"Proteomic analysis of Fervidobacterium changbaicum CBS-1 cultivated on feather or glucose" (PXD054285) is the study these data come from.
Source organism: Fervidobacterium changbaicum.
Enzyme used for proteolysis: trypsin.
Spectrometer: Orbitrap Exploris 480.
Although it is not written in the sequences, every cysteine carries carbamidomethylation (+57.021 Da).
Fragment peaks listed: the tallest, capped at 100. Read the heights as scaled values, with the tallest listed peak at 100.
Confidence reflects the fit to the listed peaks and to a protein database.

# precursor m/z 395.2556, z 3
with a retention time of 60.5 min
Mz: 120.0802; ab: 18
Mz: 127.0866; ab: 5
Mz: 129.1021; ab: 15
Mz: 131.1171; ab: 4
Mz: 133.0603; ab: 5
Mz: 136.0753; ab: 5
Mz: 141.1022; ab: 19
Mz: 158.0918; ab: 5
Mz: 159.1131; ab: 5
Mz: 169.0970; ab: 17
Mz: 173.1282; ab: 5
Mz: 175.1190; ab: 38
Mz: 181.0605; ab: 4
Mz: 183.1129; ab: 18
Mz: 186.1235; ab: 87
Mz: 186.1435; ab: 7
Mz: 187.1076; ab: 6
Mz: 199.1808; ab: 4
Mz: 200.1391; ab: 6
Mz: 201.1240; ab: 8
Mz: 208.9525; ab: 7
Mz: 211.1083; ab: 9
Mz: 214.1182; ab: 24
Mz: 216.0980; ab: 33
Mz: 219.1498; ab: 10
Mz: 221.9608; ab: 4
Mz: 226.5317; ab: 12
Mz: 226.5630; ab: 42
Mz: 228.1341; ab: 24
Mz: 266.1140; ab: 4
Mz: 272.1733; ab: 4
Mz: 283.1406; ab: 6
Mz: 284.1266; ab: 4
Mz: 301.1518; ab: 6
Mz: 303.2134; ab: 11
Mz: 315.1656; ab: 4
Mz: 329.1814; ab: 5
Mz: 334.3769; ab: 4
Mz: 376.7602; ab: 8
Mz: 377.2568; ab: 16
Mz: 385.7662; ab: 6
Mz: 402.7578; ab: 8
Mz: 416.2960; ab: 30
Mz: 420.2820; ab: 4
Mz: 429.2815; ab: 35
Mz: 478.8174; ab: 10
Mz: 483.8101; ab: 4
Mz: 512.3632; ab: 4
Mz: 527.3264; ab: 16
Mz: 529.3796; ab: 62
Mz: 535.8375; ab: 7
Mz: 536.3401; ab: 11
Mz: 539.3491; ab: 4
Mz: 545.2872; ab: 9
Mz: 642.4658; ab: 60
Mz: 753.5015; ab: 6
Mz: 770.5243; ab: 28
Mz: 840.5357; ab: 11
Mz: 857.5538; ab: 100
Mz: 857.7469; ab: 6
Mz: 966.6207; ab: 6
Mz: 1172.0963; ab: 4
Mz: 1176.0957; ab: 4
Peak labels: 857.5538 y7 | 186.1235 internal NV-CO | 529.3796 y4 | 642.4658 y5 | 175.1190 y1 | 429.2815 y7^2 | 216.0980 internal SQ | 416.2960 y3 | 770.5243 y6 | 228.1341 b2 | 214.1182 internal NV | 169.0970 internal VS-H2O | 377.2568 y6-NH3^2 | 527.3264 y9-NH3^2 | 840.5357 y7-NH3 | 303.2134 y2 | 478.8174 y8^2 | 211.1083 b2-NH3 | 535.8375 y9^2 | 187.1076 internal VS | 283.1406 internal NVS-H2O | 385.7662 y6^2 | 753.5015 y6-NH3 | 301.1518 internal NVS | 200.1391 a2 | 159.1131 internal VS-CO | 158.0918 y1-NH3 | 329.1814 internal SQI | 315.1656 internal VSQ
Sequence: INVSQILLKR
Match probability: 0.99
PTMs: none | Calculated mass: 1182.7448 Da | Error: +0.1 ppm | Intensity explained: 71% | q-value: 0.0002 | Source protein: Protein-glutamate methylesterase/protein-glutamine glutaminase (cheB, A0ABX5QRE9) | Organism: Fervidobacterium changbaicum | Order taken from the database: none